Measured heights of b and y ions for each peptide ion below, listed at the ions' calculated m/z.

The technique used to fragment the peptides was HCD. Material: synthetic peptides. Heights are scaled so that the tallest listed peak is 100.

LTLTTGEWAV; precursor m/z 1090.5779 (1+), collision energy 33
215.1390 100 <b2>
375.2027 21 <y3>
429.2708 24 <b4>
716.3825 21 <b7>
902.4618 17 <b8>
973.4989 36 <b9>

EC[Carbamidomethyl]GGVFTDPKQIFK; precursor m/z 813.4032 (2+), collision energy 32
147.1128 13 <y1>
290.0805 16 <b2>
294.1812 22 <y2>
347.1020 2 <b3>
404.1234 12 <b4>
407.2653 8 <y3>
488.7767 2 <y8²⁺>
503.1919 9 <b5>
535.3239 10 <y4>
562.3110 8 <y9²⁺>
611.8452 2 <y10²⁺>
640.3559 2 <y11²⁺>
650.2603 2 <b6>
663.4188 3 <y5>
668.8666 4 <y12²⁺>
748.8820 4 <y13²⁺>
760.4716 100 <y6>
866.3349 4 <b8>
875.4985 13 <y7>
976.5462 23 <y8>
1123.6146 37 <y9>
1222.6830 6 <y10>
1279.7045 5 <y11>
1332.6252 2 <b12>
1336.7260 16 <y12>

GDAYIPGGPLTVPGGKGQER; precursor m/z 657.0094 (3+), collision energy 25
175.1190 2 <y1>
244.0928 5 <b3>
407.1561 13 <b4>
414.7198 1 <y8²⁺>
489.2416 1 <y4>
520.2402 11 <b5>
619.8462 1 <y12²⁺>
676.8677 2 <y14²⁺>
725.3940 100 <y15²⁺>
731.3795 1 <y7>
781.9361 8 <y16²⁺>
828.4323 8 <y8>
863.4678 1 <y17²⁺>
927.5007 1 <y9>
1028.5483 1 <y10>

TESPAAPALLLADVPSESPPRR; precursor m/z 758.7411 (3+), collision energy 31
175.1190 11 <y1>
231.0975 26 <b2>
318.1296 13 <b3>
415.1823 3 <b4>
512.7803 18 <y9²⁺>
557.2566 5 <b6>
605.8124 7 <y11²⁺>
662.3544 12 <y12²⁺>
718.8964 12 <y13²⁺>
775.4385 8 <y14²⁺>
810.9570 9 <y15²⁺>
859.4834 100 <y16²⁺>
895.0020 30 <y17²⁺>
925.4850 4 <y8>
930.5205 20 <y18²⁺>
979.0469 55 <y19²⁺>
1022.5629 32 <y20²⁺>
1024.5535 13 <y9>

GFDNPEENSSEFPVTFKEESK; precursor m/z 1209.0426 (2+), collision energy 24
234.1448 13 <y2>
363.1874 10 <y3>
620.3250 21 <y5>
660.2624 16 <b6>
767.3934 23 <y6>
789.3050 10 <b7>
868.4411 29 <y7>
903.3479 13 <b8>
990.3799 12 <b9>
992.4627 100 <y17²⁺>
1049.4843 71 <y18²⁺>
1064.5623 99 <y9>
1077.4120 8 <b10>
1106.9977 16 <y19²⁺>
1135.9899 11 <b20²⁺>
1206.4546 23 <b11>
1211.6306 28 <y10>
1340.6732 14 <y11>
1353.5229 32 <b12>
1427.7053 11 <y12>
1514.7373 12 <y13>
1628.7803 18 <y14>
1650.6918 7 <b15>
1757.8229 10 <y15>

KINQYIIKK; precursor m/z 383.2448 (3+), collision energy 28
147.1128 39 <y1>
194.6496 6 <y3²⁺>
242.1863 40 <b2>
242.6475 3 <b4²⁺>
251.1916 9 <y4²⁺>
275.2078 69 <y2>
332.7232 5 <y5²⁺>
356.2292 21 <b3>
388.2918 100 <y3>
396.7525 2 <y6²⁺>
453.7740 16 <y7²⁺>
484.2878 41 <b4>
501.3759 70 <y4>
510.3160 18 <y8²⁺>
647.3511 32 <b5>
664.4392 21 <y5>
760.4352 4 <b6>
792.4978 3 <y6>
906.5407 5 <y7>

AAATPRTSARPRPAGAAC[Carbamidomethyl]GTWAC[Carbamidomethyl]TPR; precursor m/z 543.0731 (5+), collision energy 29
143.0815 5 <b2>
175.1190 4 <y1>
267.1287 5 <y4²⁺>
272.1717 10 <y2>
302.6472 6 <y5²⁺>
373.2194 11 <y3>
395.6869 7 <y6²⁺>
446.2107 2 <y7²⁺>
492.2727 2 <b10²⁺>
511.6183 3 <b16³⁺>
533.2501 63 <y4>
535.2974 9 <b17³⁺>
588.6409 13 <b18³⁺>
604.2872 66 <y5>
607.6481 41 <b19³⁺>
641.3306 100 <b20³⁺>
703.3571 18 <b21³⁺>
727.0361 9 <b22³⁺>
790.3665 20 <y6>

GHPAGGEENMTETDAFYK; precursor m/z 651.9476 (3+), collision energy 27
147.1128 10 <y1>
195.0876 44 <b2>
310.1761 18 <y2>
363.1775 4 <b4>
425.1779 22 <b9²⁺>
457.2445 12 <y3>
477.2205 5 <b6>
487.7269 4 <y8²⁺>
490.6982 4 <b10²⁺>
528.2817 12 <y4>
541.2220 20 <b11²⁺>
553.2471 4 <y9²⁺>
606.2631 27 <b7>
643.3086 46 <y5>
735.3057 29 <b8>
744.3563 60 <y6>
849.3486 80 <b9>
873.3989 76 <y7>
880.3776 15 <y16²⁺>
974.4465 100 <y8>
980.3890 19 <b10>
1105.4871 17 <y9>

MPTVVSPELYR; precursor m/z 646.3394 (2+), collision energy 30
175.1190 4 <y1>
229.1005 13 <b2>
330.1482 22 <b3>
338.1823 3 <y2>
339.1845 3 <y5²⁺>
382.7005 1 <y6²⁺>
429.2166 13 <b4>
451.2664 5 <y3>
528.2850 7 <b5>
532.2928 1 <y9²⁺>
580.8192 45 <y10²⁺>
615.3171 3 <b6>
677.3617 38 <y5>
764.3937 83 <y6>
863.4622 100 <y7>
962.5306 39 <y8>
1063.5782 50 <y9>
1160.6310 18 <y10>